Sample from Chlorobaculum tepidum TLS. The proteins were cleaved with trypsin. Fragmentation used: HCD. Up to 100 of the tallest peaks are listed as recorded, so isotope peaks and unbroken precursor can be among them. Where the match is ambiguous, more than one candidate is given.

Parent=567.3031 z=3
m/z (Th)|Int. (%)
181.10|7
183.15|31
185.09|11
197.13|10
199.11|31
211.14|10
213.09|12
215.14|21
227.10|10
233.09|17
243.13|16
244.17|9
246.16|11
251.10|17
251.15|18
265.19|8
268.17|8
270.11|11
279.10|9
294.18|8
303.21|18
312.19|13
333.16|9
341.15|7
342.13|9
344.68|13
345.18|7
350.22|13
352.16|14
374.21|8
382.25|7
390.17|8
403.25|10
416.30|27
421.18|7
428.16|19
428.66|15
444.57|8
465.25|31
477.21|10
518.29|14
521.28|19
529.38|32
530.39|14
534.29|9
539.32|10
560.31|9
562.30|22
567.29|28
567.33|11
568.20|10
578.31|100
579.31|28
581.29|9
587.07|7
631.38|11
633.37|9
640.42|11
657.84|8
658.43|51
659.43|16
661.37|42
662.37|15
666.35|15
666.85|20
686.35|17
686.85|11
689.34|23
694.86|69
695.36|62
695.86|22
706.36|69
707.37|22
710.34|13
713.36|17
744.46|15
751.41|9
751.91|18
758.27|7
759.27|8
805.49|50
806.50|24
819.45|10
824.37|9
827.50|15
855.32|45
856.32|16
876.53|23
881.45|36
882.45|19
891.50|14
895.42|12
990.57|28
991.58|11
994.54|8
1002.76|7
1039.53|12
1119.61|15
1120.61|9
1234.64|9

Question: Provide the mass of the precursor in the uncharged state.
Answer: The value is 1698.887 Da, the product of (m/z − 1.00728) and 3.

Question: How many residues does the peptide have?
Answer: Length: 15 residues.

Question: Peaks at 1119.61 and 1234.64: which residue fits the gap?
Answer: The two peaks differ by 115.03; this matches aspartate (D), residue mass 115.03.

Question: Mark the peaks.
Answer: 303.21 = y2+ +KR, 416.30 = y3+ +L, 529.38 = y4+ +L, 265.19 = y4++, 658.43 = y5+ +E, 805.49 = y6+ +F, 403.25 = y6++, 876.53 = y7+ +A, 990.57 = y8+ +N, 1119.61 = y9+ +E, 560.31 = y9++, 1234.64 = y10+ +D, 666.35 = y11++ +P, 694.86 = y12++ +G, 751.41 = y13++ +I, 199.11 = b2+ +TP, 312.19 = b3+ +I, 581.29 = b6+ +GPD, 710.34 = b7+ +E, 824.37 = b8+ +N, 895.42 = b9+ +A, 640.42 = y5-H2O+, 657.84 = y11-NH3++, 686.35 = y12-NH3++, 181.10 = b2-H2O+, 294.18 = b3-H2O+, 268.17 = int. PIG, 270.11 = int. GPD, 333.16 = int. NAF, 342.13 = int. PDE, 530.39 = y4+ isotope, 659.43 = y5+ isotope, 666.85 = y11++ isotope, 686.85 = y12-NH3++ isotope, 695.36 = y12++ isotope, 695.86 = y12++ 2nd isotope, 806.50 = y6+ isotope, 991.58 = y8+ isotope, 1120.61 = y9+ isotope

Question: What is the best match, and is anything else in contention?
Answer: TPIGPDENAFELLKR
How sure: 98%
Probable second peptide in the scan: IHVDPVYGLQGFQAR [z=3] - 246.16 = y2+, 251.15 = b2+, 350.22 = b3+, 374.21 = y3+, 465.25 = b4+, 521.28 = y4+, 562.30 = b5+, 578.31 = y5+, 661.37 = b6+, 706.36 = y6+, 819.45 = y7+, 881.45 = b8+, 994.54 = b9+, 1039.53 = y9+